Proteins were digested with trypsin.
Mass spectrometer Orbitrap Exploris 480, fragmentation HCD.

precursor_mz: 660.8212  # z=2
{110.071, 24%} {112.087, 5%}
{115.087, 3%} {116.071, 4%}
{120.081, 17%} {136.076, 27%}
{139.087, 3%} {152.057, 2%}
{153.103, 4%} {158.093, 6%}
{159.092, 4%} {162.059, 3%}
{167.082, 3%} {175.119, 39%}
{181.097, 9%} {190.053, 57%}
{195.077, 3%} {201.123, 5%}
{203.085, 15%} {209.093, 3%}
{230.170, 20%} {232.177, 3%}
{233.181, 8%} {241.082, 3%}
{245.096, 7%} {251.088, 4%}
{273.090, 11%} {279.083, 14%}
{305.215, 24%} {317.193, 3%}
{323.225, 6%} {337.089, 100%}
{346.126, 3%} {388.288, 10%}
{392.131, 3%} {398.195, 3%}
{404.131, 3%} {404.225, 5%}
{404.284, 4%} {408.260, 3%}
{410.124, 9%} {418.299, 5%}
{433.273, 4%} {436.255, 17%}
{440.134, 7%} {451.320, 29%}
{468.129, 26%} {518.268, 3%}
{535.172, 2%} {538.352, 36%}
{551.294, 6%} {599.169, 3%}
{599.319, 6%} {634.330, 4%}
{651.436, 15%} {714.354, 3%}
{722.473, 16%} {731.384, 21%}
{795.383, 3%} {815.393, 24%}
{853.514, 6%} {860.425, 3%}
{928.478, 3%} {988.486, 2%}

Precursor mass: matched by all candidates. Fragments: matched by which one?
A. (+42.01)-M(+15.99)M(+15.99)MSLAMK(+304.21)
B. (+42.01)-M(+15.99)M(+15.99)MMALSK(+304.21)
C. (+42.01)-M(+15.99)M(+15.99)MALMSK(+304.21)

Candidate B.

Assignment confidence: high
Identified fragments: 162.059 a1+, 190.053 b1+, 201.123 internal LS, 203.085 internal MA, 251.088 internal M(+15.99)M-CO, 273.090 b2-CH4SO+, 279.083 internal M(+15.99)M, 305.215 cleaved tag, 337.089 b2+, 404.131 b3-CH4SO+, 410.124 internal M(+15.99)MM, 440.134 a3+, 451.320 y1+, 468.129 b3+, 535.172 b4-CH4SO+, 538.352 y2+, 599.169 b4+, 651.436 y3+, 722.473 y4+, 853.514 y5+